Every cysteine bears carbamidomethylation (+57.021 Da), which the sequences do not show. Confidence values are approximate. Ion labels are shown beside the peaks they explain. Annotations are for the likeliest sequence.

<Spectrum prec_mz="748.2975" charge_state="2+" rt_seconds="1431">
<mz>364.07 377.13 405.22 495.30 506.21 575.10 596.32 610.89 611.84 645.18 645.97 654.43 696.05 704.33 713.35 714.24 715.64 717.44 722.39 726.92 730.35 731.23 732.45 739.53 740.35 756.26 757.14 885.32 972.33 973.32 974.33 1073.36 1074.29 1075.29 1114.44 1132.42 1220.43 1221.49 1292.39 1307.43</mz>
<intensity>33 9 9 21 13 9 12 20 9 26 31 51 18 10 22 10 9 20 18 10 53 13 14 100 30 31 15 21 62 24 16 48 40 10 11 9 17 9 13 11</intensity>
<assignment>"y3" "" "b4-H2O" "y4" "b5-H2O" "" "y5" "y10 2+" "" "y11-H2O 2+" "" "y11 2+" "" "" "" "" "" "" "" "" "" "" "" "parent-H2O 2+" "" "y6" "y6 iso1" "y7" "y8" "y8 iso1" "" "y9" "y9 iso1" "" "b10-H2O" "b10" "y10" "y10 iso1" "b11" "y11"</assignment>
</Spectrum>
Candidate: STSFTSECTMCGK
Assignment confidence: 99%
Mods: only the fixed ones | Chemical formula: C58H94N16O24S3 | Matched intensity: 66% | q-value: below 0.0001 | Measured neutral mass: 1494.580 Da | Residues whose order the peaks leave open: S1-T2, G12-K13

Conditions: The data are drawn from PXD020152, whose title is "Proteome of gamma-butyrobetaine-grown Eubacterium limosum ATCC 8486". Sampled organism(s): Eubacterium limosum. Experimental condition: strain: ATCC 8486; genome: CP019962.1; material: cells; treatment: gamma-butyrobetaine as growth substrate; dose: 50 mM; medium: defined anaerobic low salt medium. The peptides result from digestion with trypsin. MS instrument: Orbitrap Fusion. Fragment tolerance: 0.5 m/z.